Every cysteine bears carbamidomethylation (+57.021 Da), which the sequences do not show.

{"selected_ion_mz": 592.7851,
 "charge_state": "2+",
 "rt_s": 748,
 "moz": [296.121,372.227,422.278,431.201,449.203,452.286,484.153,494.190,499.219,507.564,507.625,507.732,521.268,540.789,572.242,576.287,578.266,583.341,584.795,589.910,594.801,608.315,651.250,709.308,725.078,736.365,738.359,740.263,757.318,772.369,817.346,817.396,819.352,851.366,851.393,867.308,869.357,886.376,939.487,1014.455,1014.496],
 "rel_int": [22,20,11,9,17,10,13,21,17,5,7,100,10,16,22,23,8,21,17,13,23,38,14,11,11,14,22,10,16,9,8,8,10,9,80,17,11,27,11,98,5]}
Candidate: AVYDQSMDKK
Conf.: 99%
PTMs: none | Chemical formula: C50H81N13O18S | Calculated monoisotopic mass: 1183.5543 Da | Error: +1.1 ppm | Bonds covered: 3 of 9 | Residues the ladder does not order: A1-V2, Q5-K10
Fragment annotation: y3-H2O 372.227; b4 449.203; internal YDQS 494.190; y8-NH3++ 499.219; y8++ 507.732; y6 736.365; y7 851.393; y8 1014.455

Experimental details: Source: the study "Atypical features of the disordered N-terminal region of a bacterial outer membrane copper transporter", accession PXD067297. Organism: Caulobacter vibrioides NA1000. Sample conditions: strain: NA1000; medium: PYE. For digestion, trypsin was used. Data acquired on timsTOF Pro.